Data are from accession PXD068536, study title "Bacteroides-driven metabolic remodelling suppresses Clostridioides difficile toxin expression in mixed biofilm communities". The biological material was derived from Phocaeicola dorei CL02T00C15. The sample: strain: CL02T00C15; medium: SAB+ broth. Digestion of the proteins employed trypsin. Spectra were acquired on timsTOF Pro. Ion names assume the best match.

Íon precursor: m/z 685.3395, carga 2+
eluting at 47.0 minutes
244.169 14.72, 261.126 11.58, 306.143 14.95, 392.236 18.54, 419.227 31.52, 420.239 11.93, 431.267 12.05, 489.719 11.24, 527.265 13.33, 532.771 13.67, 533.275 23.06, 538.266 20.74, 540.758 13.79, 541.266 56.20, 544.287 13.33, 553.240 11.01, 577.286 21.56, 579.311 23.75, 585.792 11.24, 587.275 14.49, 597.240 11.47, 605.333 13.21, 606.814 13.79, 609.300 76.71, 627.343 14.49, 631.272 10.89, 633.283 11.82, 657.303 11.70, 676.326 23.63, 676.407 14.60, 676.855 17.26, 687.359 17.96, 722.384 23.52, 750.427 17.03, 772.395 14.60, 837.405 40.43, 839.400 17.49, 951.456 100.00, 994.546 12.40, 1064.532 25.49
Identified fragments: {"306.143": "b3+", "419.227": "b4+", "532.771": "y9++", "533.275": "b5+", "538.266": "y4+", "609.300": "y5+", "631.272": "b6-NH3+", "676.326": "precursor-H2O++", "722.384": "y6+", "837.405": "y7+", "951.456": "y8+", "1064.532": "y9+"}
Candidates:
#1 SAFLNDIAEAYR, 0.99
Elemental formula: C61H92N16O20
Monoisotopic mass: 1368.6674 Da
Error: -2.1 ppm
Matched intensity: 48%
Bonds covered: 6 of 11
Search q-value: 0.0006
Source protein: 6-phosphogluconate dehydrogenase, decarboxylating (gnd, A0A4R4GHJ3)
Position in protein: 374-385
Precursor neutral mass: 1368.664 Da
Stretches of unproven order: S1-F3, E9-R12